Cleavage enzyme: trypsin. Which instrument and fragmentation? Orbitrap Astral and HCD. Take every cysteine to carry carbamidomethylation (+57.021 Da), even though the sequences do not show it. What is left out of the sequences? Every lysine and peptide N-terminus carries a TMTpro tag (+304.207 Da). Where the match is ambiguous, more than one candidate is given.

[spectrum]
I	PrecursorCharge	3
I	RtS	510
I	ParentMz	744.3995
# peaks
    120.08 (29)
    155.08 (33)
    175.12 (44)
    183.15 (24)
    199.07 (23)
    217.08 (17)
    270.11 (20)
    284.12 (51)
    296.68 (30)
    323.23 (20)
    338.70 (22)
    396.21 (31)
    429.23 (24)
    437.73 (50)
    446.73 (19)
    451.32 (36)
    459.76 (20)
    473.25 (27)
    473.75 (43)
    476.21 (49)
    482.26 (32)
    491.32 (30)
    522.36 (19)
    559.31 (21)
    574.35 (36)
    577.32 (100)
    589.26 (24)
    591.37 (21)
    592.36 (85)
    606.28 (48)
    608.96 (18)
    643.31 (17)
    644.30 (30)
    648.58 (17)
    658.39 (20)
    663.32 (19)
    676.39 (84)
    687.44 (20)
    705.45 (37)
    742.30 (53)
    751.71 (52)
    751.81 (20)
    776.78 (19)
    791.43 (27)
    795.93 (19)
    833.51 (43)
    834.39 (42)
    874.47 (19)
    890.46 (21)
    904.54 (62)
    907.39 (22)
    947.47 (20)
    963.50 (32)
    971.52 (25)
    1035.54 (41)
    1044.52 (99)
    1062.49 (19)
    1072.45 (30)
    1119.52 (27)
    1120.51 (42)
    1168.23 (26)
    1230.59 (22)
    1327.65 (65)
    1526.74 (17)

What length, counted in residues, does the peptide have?
Length: 18 residues.

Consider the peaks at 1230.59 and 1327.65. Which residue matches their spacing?
A difference of 97.06 is observed; it matches proline (P), residue mass 97.05.

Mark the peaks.
175.12	y1+ +R
606.28	y5+
834.39	y7+ +LD
947.47	y8+ +L
1044.52	y9+ +P
1230.59	y11+ +GE
1327.65	y12+ +P
1526.74	y14+ +QA
592.36	b3+ +SVT
705.45	b4+ +I
833.51	b5+ +Q
904.54	b6+ +A
589.26	y5-NH3+
574.35	b3-H2O+
687.44	b4-H2O+
284.12	internal PGE

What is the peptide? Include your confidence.
SVTIQAPGEPLLDNESTR [0.99]